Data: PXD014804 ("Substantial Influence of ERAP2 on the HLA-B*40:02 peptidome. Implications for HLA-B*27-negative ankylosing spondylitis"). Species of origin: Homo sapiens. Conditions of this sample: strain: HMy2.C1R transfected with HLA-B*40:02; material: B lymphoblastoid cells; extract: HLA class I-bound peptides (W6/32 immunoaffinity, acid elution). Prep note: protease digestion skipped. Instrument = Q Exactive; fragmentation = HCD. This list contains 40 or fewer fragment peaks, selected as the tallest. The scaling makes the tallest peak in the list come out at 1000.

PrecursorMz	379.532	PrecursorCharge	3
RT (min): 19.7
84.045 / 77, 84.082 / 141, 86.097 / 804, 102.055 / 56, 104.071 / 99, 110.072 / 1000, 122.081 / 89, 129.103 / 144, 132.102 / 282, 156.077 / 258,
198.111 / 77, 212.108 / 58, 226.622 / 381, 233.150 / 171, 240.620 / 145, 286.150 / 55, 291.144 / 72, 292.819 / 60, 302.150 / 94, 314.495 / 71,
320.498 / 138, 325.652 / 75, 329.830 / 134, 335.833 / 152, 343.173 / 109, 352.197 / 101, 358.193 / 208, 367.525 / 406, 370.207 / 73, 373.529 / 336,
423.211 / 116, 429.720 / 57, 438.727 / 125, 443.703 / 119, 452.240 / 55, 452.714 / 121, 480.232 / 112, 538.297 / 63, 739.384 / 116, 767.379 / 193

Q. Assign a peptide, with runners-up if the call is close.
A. REGHTSVHTL
Confidence: confident

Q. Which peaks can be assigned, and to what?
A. 132.102 [y1 +L], 233.150 [y2 +T], 370.207 [y3 +H], 286.150 [b2 +RE], 343.173 [b3 +G], 480.232 [b4 +H], 240.620 [b4²⁺], 291.144 [b5²⁺ +T], 767.379 [b7 +SV], 352.197 [y3-H2O], 538.297 [y5-H2O], 325.652 [b6-H2O²⁺], 452.240 [a4], 739.384 [a7], 373.529 [prec-H2O³⁺], 84.045 [E-H2O immonium], 86.097 [L/I immonium], 102.055 [E immonium], 110.072 [H immonium]